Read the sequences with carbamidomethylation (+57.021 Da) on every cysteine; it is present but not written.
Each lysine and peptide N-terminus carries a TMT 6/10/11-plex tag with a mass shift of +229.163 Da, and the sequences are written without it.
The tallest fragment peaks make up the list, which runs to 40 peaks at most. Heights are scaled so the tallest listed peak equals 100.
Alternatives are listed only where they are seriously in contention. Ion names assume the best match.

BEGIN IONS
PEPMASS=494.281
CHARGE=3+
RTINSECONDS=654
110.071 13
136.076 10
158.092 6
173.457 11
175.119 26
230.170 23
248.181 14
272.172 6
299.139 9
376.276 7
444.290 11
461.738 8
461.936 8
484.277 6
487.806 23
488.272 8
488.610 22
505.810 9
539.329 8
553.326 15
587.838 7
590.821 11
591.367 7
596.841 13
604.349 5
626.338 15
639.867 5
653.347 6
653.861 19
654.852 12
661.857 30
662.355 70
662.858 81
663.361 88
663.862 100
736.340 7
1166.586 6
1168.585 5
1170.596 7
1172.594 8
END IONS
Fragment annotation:
| m/z | ion |
|---|---|
| 175.119 | y1+ +R |
| 736.340 | y7+ |
| 590.821 | y9++ +SK |
| 444.290 | b5++ |
| 487.806 | b6++ +S |
| 553.326 | b7++ +M |
| 596.841 | b8++ +S |
| 653.861 | b9++ +N |
| 158.092 | y1-NH3+ |
| 587.838 | b8-H2O++ |
| 488.610 | precursor-NH3+++ |
| 230.170 | whole tag |
Best match: ASKAASMSNR - 99%
Mods: only the fixed ones
Elemental formula: C55[13C]8H111N17[15N]2O19S
Source protein: A-kinase anchor protein 4 (AKAP4, Q5JQC9)
Species: Homo sapiens

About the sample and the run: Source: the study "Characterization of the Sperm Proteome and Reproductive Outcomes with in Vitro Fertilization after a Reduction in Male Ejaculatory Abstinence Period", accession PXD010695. Source organism: Homo sapiens. Protease for the digest: trypsin. Which instrument and fragmentation? Orbitrap Fusion and HCD.